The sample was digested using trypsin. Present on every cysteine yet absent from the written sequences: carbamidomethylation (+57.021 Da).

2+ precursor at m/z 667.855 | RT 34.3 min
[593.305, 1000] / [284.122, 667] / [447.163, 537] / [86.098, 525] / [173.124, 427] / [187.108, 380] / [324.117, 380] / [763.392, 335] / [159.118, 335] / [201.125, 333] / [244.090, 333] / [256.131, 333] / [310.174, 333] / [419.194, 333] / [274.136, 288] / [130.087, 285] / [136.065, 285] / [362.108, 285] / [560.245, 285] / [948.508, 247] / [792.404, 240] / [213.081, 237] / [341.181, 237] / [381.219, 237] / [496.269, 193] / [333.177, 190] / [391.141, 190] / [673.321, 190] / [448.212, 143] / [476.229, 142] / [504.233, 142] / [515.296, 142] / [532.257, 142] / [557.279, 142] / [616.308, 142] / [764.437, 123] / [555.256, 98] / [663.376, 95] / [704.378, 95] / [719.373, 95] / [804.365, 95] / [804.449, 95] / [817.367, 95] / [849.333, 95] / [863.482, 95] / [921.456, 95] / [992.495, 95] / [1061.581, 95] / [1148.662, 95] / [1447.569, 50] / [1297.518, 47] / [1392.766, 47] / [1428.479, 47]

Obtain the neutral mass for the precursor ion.
Using (m/z − 1.00728) × 2, the mass is 1333.695 Da.

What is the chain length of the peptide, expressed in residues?
The peptide is 13 residues long.

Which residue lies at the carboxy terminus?
K, lysine.

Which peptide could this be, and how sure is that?
SVSLGVAQPDAYK
Confidence in the match: 0.99

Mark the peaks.
y2 (310.174), y3 (381.219), y5 (593.305), y7 (792.404), y9 (948.508), y10 (1061.581), b2 (187.108), b3 (274.136), y1-NH3 (130.087), b3-H2O (256.131), a2 (159.118), imm(L/I) (86.098)

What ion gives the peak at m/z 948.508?
m/z 948.508 is due to y9, that is, the last 9 residues (GVAQPDAYK), charge 1+.

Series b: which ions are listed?
b2 and b3.

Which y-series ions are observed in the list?
y2, y3, y5, y7, y9 and y10.

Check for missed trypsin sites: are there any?
None.